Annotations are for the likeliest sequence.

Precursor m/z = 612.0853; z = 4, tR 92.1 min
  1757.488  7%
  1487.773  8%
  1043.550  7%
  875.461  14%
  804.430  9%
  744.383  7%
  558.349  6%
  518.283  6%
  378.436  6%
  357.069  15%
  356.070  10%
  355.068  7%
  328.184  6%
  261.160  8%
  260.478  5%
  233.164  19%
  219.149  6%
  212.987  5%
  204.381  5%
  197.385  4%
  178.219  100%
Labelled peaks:
* 804.43 = y6
* 875.46 = y7
* 1487.77 = y11
* 744.38 = y11++
* 1043.55 = y16++
* 261.16 = b2
* 233.16 = a2
* 328.18 = int VDI
What it could be:
#1 IFVDIEKLPWSK[+114.0429]AWELTQK - 85%
Modified residues: a diglycine remnant of ubiquitin on K12 | Calculated monoisotopic mass: 2444.3104 Da | Backbone bonds with an ion: 5 of 18 | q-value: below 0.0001 | Protein: Glycogen phosphorylase, liver form (PYGL, P06737) | Taxon: Homo sapiens | Measured neutral mass: 2444.312 Da

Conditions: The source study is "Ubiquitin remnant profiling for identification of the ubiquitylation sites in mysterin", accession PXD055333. The sample under study is from Homo sapiens. Conditions of this sample: strain: HEK293T; material: cells; genotype: mysterin RING finger mutant (H4014N) overexpression; extract: K-ε-GG ubiquitin remnant peptide enrichment. Cleaved with trypsin. Mass spectrometer: Orbitrap Fusion Lumos. Fragmentation method: HCD.